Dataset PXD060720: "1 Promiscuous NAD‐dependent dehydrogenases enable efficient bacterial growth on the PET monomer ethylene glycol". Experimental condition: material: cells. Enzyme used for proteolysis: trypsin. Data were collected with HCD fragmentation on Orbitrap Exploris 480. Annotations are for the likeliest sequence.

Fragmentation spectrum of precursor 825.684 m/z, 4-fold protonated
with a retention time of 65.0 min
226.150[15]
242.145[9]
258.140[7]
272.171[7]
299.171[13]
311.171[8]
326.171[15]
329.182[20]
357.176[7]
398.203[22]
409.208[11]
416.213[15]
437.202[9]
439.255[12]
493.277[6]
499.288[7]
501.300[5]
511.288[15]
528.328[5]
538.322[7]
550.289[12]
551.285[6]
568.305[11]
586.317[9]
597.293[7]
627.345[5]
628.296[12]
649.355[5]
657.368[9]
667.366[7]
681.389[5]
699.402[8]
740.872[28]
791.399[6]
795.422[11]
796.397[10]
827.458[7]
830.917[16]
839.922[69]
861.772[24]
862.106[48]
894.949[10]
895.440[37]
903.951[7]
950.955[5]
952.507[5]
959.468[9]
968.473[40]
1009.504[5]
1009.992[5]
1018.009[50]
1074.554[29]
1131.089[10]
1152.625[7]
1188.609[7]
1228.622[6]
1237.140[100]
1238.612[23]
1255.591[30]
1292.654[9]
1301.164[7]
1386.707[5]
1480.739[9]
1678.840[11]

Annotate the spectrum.
272.171	y2 +PR
528.328	y5 +AGK
657.368	y6 +E
258.140	y7+++ +D
1255.591	y11
628.296	y11++
1480.739	y13 +PK
740.872	y13++
791.399	y14++ +T
1678.840	y15 +P
839.922	y15++
903.951	y16++ +Q
968.473	y17++ +E
1018.009	y18++ +V
1074.554	y19++ +I
1131.089	y20++ +I
1188.609	y21++ +D
1237.140	y22++ +P
1301.164	y23++ +Q
329.182	b3 +SIQ
416.213	b4 +S
586.317	b6 +LG
699.402	b7 +I
827.458	b8 +Q
1152.625	b11 +PDI
1386.707	b25++
830.917	y15-H2O++
894.949	y16-H2O++
895.440	y16-NH3++
959.468	y17-H2O++
1009.504	y18-NH3++
1228.622	y22-NH3++
1292.654	y23-NH3++
311.171	b3-H2O
398.203	b4-H2O
511.288	b5-H2O
568.305	b6-H2O
681.389	b7-H2O
299.171	GIQ internal
326.171	PDI internal
357.176	VEQ internal
439.255	PDII internal
538.322	PDIIV internal
667.366	PDIIVE internal

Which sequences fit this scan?
SIQSLGIQPDIIVEQPTPKPQEEDEAGKPR - almost certain, 99%

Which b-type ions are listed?
b3, b4, b6, b7, b8, b11 and b25.